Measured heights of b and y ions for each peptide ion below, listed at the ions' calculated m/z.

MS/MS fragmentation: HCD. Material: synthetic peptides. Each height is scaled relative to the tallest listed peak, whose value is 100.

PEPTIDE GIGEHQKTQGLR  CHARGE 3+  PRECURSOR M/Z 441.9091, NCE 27
171.113 7 b2
175.119 4 y1
228.134 2 b3
345.224 4 y3
351.716 2 y6^2
426.222 1 b8^2
473.283 5 y4
484.275 23 y8^2
494.236 1 b5
548.797 3 y9^2
574.331 8 y5
577.307 100 y10^2
702.426 4 y6
750.389 2 b7
830.484 5 y7

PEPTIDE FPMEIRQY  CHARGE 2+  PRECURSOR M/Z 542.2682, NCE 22
182.081 13 y1
245.128 13 b2
310.140 3 y2
376.169 3 b3
420.208 9 y6^2
451.731 5 b7^2
466.241 7 y3
468.734 100 y7^2
505.212 6 b4
579.325 10 y4
618.296 2 b5
708.367 15 y5
774.397 3 b6
839.408 37 y6
902.455 4 b7
936.461 13 y7

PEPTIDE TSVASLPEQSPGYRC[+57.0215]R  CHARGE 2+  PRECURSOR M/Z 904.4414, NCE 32
175.119 31 y1
189.087 9 b2
288.155 18 b3
335.150 14 y2
359.193 19 b4
446.225 7 b5
512.243 33 y8^2
559.309 6 b6
625.291 73 y10^2
681.833 21 y11^2
725.349 15 y12^2
760.867 15 y13^2
808.388 18 y6
810.402 18 y14^2
853.918 9 y15^2
895.420 100 y7
1023.479 16 y8
1249.574 61 y10
1362.658 6 y11
1473.733 6 b14
1633.764 6 b15

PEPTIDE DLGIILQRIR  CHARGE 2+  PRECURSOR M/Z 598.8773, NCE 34
175.119 18 y1
229.118 8 b2
286.140 26 b3
288.203 3 y2
343.227 2 y5^2
399.224 10 b4
399.769 4 y6^2
444.304 1 y3
456.311 3 y7^2
484.822 11 y8^2
512.308 3 b5
541.364 100 y9^2
572.363 3 y4
685.447 5 y5
798.531 5 y6
909.552 3 b8
968.636 2 y8
1022.636 2 b9

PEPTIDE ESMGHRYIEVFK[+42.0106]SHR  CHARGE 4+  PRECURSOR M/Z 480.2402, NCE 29
156.593 6 y2^2
175.119 22 y1
200.109 10 y3^2
217.082 6 b2
285.161 16 y4^2
312.178 25 y2
358.696 22 y5^2
399.210 100 y3
408.230 11 y6^2
459.586 12 y10^3
472.751 9 y7^2
487.729 6 b8^2
505.272 16 y11^3
524.279 46 y12^3
552.251 12 b9^2
567.960 22 y13^3
569.315 55 y4
596.970 18 y14^3
601.785 9 b10^2
610.825 2 y9^2
675.319 19 b11^2
688.875 8 y10^2
716.384 37 y5
757.405 6 y11^2
785.916 10 y12^2
815.452 13 y6
944.495 9 y7
974.451 2 b8
1349.631 2 b11

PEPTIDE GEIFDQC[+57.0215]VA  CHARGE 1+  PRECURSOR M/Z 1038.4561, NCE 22
300.155 7 b3
349.154 6 y3
447.224 4 b4
477.213 17 y4
562.251 8 b5
592.240 14 y5
690.309 40 b6
739.308 22 y6
850.340 66 b7
852.392 13 y7
949.408 100 b8

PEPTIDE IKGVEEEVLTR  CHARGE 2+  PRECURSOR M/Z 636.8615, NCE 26
175.119 3 y1
242.186 21 b2
276.167 2 y2
299.208 2 b3
389.251 3 y3
398.276 5 b4
488.319 3 y4
527.319 3 b5
580.320 58 y10^2
617.362 4 y5
656.361 1 b6
746.404 9 y6
785.404 1 b7
875.447 25 y7
884.472 2 b8
974.515 6 y8
997.556 1 b9
1031.537 100 y9
1159.632 1 y10

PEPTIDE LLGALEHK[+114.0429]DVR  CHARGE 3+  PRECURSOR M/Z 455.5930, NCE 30
175.119 7 y1
227.175 10 b2
274.187 65 y2
284.197 2 b3
355.234 1 b4
384.709 11 y5^2
389.214 6 y3
449.230 4 y6^2
505.773 15 y7^2
541.291 11 y8^2
569.802 100 y9^2
626.344 41 y10^2
631.352 14 y4
768.411 22 y5
897.454 17 y6
1010.538 3 y7

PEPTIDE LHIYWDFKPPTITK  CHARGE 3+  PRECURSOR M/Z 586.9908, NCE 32
147.113 10 y1
248.160 14 y2
251.150 75 b2
328.703 22 y6^2
361.245 3 y3
364.234 33 b3
392.750 3 y7^2
462.292 2 y4
466.284 5 y8^2
523.798 2 y9^2
527.298 8 b4
559.345 14 y5
616.837 8 y10^2
656.398 100 y6
698.369 8 y11^2
699.864 3 b11^2
713.377 3 b5
754.911 8 y12^2
756.406 1 b12^2
784.493 5 y7
828.404 12 b6
931.561 4 y8
975.472 5 b7
1046.588 5 y9
1232.667 4 y10

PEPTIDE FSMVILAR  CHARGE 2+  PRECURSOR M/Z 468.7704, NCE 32
175.119 21 y1
235.108 33 b2
246.156 9 y2
359.240 30 y3
366.148 8 b3
465.217 2 b4
472.324 100 y4
571.393 82 y5
702.433 93 y6
789.465 71 y7

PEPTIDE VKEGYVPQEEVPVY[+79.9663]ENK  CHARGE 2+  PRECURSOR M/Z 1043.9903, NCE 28
147.113 2 y1
228.171 9 b2
261.156 11 y2
357.213 8 b3
390.198 5 y3
414.235 2 b4
577.298 35 b5
633.228 15 y4
676.366 78 b6
706.311 8 y11^2
732.296 1 y5
755.845 1 y12^2
773.419 2 b7
829.349 90 y6
901.478 4 b8
928.418 14 y7
930.409 2 y15^2
994.456 4 y16^2
1030.520 4 b9
1057.460 4 y8
1159.563 9 b10
1186.503 4 y9
1258.631 38 b11
1411.614 100 y11
1454.753 4 b13
1510.682 10 y12
1697.782 2 b14
1730.767 3 y14

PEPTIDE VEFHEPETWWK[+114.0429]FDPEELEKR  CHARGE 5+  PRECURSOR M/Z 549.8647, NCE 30
152.111 1 y2^2
175.119 7 y1
229.118 12 b2
273.174 7 y4^2
300.831 1 y7^3
303.214 12 y2
321.648 4 b5^2
337.695 5 y5^2
402.217 2 y6^2
432.257 11 y3
450.743 100 y7^2
468.909 3 y10^3
508.256 16 y8^2
513.246 6 b4
530.935 14 y11^3
545.341 16 y4
578.259 2 b9^2
581.791 35 y9^2
592.962 4 y12^3
642.288 11 b5
648.297 3 b14^3
674.383 22 y5
691.311 6 b15^3
702.009 6 y15^3
702.859 31 y10^2
795.899 20 y11^2
803.426 7 y6
868.384 3 b7
888.939 3 y12^2
900.479 31 y7
969.431 8 b8
1015.505 7 y8
1155.510 4 b9
1162.574 6 y9